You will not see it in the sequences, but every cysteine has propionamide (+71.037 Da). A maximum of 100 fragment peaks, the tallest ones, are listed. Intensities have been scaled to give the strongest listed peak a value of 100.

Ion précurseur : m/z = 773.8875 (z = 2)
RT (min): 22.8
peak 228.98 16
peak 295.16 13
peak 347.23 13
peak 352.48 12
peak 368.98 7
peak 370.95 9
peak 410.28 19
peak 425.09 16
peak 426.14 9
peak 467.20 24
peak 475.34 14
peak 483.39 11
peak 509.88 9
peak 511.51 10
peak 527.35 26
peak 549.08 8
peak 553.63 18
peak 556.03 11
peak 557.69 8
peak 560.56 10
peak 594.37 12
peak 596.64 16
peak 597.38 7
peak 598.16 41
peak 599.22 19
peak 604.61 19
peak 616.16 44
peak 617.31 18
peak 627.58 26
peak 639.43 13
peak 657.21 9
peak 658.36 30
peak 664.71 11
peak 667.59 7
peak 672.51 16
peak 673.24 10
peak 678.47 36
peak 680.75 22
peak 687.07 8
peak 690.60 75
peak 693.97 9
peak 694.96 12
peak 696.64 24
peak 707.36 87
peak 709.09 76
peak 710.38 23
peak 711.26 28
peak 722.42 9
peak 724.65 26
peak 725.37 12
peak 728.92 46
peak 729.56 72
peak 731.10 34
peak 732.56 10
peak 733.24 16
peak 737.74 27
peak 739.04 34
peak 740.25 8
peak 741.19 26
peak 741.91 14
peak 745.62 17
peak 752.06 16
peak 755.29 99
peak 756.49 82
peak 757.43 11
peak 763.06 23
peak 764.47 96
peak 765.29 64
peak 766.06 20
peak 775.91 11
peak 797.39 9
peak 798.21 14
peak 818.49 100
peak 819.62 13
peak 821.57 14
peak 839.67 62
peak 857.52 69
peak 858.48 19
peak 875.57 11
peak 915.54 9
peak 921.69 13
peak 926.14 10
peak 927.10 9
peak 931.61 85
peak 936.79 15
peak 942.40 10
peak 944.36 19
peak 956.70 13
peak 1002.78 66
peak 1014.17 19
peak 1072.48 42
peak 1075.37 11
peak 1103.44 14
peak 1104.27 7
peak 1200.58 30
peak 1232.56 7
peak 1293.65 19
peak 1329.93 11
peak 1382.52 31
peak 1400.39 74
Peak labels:
  347.23 y(3) +SIK
  475.34 y(4) +Q
  690.60 y(6) +SQ
  818.49 y(7) +Q
  931.61 y(8) +L
  1002.78 y(9) +A
  1232.56 y(11) +ET
  616.16 b(6)
  857.52 b(8) +LQ
  944.36 b(9) +S
  1072.48 b(10) +Q
  1200.58 b(11) +Q
  527.35 b(5)-H2O
  598.16 b(6)-H2O
  729.56 b(7) or y(13)-H2O 2+
  764.47 precursor-H2O 2+
  617.31 b(6) M+1
  819.62 y(7) M+1
  858.48 b(8) M+1
Peptide matches:
  ADQETALQSQQSIK | firm
Mods: none; Matched intensity: 33%; Protein's organism: Eubacterium maltosivorans; Measured neutral mass: 1545.760 Da

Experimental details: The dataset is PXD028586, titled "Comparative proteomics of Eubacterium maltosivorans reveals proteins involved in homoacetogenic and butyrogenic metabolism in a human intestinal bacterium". The sample was taken from Eubacterium maltosivorans. Eubacterium maltosivorans, a human intestinal acetogen, was grown on lactate plus acetate, on H2/CO2, or on glucose to find proteins involved in lactate use and in the Wood-Ljungdahl pathway. Cell proteomes from each growth condition (three biological replicates each) were compared. Cells harvested at late exponential phase; in-stage-tip preparation with DTT reduction, acrylamide alkylation, on-tip trypsin digestion on C18 membranes; nanoLC-MS/MS on an LTQ-Orbitrap XL. The sample: material: cells; time: late exponential phase. Proteins were proteolysed with trypsin. Precursors were fragmented using CID. Low-resolution MS/MS; allow 0.5 m/z on fragment masses.